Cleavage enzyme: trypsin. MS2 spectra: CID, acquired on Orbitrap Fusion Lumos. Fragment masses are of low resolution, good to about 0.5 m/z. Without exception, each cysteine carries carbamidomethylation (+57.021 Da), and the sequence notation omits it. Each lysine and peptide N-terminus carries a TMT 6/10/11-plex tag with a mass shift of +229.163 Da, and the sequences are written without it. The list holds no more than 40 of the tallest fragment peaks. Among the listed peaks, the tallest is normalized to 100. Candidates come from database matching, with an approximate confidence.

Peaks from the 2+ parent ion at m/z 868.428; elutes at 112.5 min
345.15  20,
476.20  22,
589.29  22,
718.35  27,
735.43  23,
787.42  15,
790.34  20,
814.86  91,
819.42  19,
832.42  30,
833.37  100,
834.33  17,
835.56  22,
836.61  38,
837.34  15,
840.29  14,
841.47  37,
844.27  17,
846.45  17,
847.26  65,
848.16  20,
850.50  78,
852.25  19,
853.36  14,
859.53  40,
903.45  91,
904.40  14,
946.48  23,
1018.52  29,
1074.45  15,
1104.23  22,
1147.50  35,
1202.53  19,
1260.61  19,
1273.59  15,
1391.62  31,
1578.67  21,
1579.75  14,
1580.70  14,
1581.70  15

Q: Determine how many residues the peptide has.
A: 14 residues.

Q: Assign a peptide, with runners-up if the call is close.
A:
1) DMIEDIQQAGSGSR (confidence 99%)

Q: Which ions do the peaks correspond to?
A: b1 = 345.15; b2 = 476.20; b3 = 589.29; b4 = 718.35; y8 = 790.34; b5 = 833.37; b5 13C = 834.33; parent-H2O 2+ = 859.53; y9 = 903.45; y9 13C = 904.40; b6 = 946.48; y10 = 1018.52; b7 = 1074.45; y11 = 1147.50; b8 = 1202.53; y12 = 1260.61; b9 = 1273.59; y13 = 1391.62

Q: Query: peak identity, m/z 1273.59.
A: The peak at m/z 1273.59 is the ion b9, which here means the first 9 residues (DMIEDIQQA), charge 1+.

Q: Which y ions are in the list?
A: y8, y9, y10, y11, y12 and y13.

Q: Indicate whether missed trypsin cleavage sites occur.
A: No.